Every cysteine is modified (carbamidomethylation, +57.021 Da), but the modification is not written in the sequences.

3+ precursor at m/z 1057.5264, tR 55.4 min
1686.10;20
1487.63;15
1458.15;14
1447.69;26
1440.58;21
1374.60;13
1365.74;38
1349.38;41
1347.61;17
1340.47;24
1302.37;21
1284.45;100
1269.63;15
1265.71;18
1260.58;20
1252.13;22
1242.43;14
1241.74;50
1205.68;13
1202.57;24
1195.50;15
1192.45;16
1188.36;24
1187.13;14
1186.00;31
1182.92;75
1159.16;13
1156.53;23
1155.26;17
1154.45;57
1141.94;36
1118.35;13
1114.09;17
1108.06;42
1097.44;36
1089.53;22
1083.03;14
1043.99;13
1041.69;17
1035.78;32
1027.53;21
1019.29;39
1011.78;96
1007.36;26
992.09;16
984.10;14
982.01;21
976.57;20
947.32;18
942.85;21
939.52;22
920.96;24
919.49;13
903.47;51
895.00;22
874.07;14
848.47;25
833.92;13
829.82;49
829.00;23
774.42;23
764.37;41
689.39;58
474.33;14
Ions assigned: y4 474.33 | y7 689.39 | y9 903.47 | y10 1089.53 | y11 1202.57 | y12 1365.74 | y19^2 1083.03 | y21^2 1195.50 | y22^2 1252.13 | y24^2 1374.60 | b10 1192.45 | b17^2 1041.69 | b20^2 1241.74 | b23^2 1349.38 | y12-H2O 1347.61 | b6-NH3 764.37 | b14-H2O^2 829.00
Shortlist:
1. QMYMNLPQGEKIQLMYIWVDGTGEGLR, 0.90
Monoisotopic mass: 3169.5399 Da | Mass error: +5.5 ppm | Bonds covered: 11 of 26 | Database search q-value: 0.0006 | Residues whose order the peaks leave open: Q1-Y3, M4-N5, P7-Q8, G9-E10, K11-M15, V19-D20, G21-G23, E24-R27

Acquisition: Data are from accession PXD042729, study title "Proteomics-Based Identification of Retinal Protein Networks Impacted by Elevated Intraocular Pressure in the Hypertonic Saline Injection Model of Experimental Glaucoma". Sample: Rattus norvegicus. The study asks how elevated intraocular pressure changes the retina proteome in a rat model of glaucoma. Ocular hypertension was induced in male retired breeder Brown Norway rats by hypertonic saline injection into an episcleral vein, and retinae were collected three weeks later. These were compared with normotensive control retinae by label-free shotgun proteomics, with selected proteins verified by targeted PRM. Protein digestion was performed with trypsin. Mass spectrometer: LTQ Orbitrap Velos. Fragment tolerance: 0.5 m/z.